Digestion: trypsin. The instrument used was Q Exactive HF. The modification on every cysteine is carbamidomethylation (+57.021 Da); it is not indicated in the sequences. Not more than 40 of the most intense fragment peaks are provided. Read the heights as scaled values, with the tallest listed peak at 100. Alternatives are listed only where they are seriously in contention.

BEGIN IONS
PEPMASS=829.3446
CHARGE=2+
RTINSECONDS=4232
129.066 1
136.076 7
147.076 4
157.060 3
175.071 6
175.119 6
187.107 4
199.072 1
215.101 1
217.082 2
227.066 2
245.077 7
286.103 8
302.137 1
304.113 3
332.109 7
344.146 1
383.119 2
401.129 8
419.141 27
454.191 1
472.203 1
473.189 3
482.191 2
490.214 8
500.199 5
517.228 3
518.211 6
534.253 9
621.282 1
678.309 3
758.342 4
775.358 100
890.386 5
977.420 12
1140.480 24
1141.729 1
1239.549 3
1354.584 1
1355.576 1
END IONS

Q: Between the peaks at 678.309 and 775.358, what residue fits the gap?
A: Measured gap 97.049 versus residue mass 97.053: a match to proline (P).

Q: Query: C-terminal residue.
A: Arginine (R).

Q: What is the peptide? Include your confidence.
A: SSEDVYSDPGSPMMR
P(correct): 99%
Could also be: none close

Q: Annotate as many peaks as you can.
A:
175.119  y1 +R
534.253  y4 +PMM
621.282  y5 +S
678.309  y6 +G
775.358  y7 +P
890.386  y8 +D
977.420  y9 +S
1140.480  y10 +Y
1239.549  y11 +V
1354.584  y12 +D
175.071  b2 +SS
304.113  b3 +E
419.141  b4 +D
518.211  b5 +V
517.228  y4-NH3
157.060  b2-H2O
286.103  b3-H2O
401.129  b4-H2O
500.199  b5-H2O
147.076  a2
490.214  a5
187.107  int(DV-CO)
199.072  int(SE-H2O)
215.101  int(DV)
217.082  int(SE)
227.066  int(ED-H2O)
245.077  int(ED)
332.109  int(SED)
344.146  int(EDV)
136.076  immonium Y
1355.576  y12 13C